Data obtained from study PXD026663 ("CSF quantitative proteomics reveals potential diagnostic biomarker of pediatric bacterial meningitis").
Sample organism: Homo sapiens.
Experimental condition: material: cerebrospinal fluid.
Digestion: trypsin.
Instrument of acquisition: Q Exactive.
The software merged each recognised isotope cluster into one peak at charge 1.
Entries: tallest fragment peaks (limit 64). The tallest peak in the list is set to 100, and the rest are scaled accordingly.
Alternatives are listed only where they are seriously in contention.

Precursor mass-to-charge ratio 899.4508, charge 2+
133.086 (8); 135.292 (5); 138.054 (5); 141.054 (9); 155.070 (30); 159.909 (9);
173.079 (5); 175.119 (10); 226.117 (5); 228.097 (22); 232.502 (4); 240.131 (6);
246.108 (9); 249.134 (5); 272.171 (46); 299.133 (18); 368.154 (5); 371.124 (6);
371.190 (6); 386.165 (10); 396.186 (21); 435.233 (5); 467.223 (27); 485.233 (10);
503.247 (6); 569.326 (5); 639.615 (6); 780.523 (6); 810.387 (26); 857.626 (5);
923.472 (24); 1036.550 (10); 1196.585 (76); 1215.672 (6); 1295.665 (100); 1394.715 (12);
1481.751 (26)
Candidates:
1. SGTASVVC[+57.0215]LLNNFYPR (near certain, 99%)
PTMs: carbamidomethylation on C8
Molecular formula: C79H124N22O24S
Mass error: -0.5 ppm
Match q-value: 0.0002
Neutral mass: 1796.887 Da
Order not shown by the fragments: S1-T3, N11-F13
Labelled peaks:
175.119	y1
228.097	b3-H2O
246.108	b3
272.171	y2
299.133	b4-H2O
386.165	b5-H2O
435.233	y3
485.233	b6-H2O
503.247	b6
810.387	y6
923.472	y7
1036.550	y8
1196.585	y9
1295.665	y10
1394.715	y11
1481.751	y12